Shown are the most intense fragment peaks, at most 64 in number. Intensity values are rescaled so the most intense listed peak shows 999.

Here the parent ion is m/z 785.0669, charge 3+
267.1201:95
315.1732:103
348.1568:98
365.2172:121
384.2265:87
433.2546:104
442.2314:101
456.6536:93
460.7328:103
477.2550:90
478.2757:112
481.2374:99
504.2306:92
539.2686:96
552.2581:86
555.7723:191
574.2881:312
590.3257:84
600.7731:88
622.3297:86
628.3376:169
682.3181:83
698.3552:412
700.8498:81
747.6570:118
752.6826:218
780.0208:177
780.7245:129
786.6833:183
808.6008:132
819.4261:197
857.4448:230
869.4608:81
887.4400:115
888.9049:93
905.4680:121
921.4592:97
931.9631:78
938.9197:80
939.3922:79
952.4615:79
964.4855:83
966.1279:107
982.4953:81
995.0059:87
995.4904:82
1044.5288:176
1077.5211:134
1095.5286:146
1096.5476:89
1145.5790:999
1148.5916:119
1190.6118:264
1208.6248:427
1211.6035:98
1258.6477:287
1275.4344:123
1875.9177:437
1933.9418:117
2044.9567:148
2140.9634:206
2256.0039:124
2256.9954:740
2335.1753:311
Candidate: QHVIYGPWNLPQTGYSHLSR
How sure: strong
Next best: none in contention
Elemental formula: C108H157N31O29 | Calculated mass: 2352.1763 Da | Mass error: +1.1 ppm | Intensity explained: 38% | Backbone bonds with an ion: 9 of 19 | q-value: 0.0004
Peak assignments: 460.73 = y8^2 | 478.28 = b4 | 539.27 = b9-18^2 | 698.36 = b6 | 819.43 = y7 | 921.46 = b16^2 | 964.49 = b8-17 | 995.01 = y17^2 | 1044.53 = y18^2 | 1077.52 = b9-18 | 1095.53 = b9 | 1145.58 = y10 | 1190.61 = b10-18 | 1208.62 = b10 | 1258.65 = y11 | 1875.92 = y16

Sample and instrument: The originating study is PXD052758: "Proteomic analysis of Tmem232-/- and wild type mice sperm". The sample originates from Mus musculus. The sample: material: sperm from caudal epididymis; time: 8 weeks old; multiplexed genotypes: Tmem232 knockout and wild type. Proteins were proteolysed with trypsin. The instrument in this experiment was timsTOF Pro. The software merged each recognised isotope cluster into one peak at charge 1.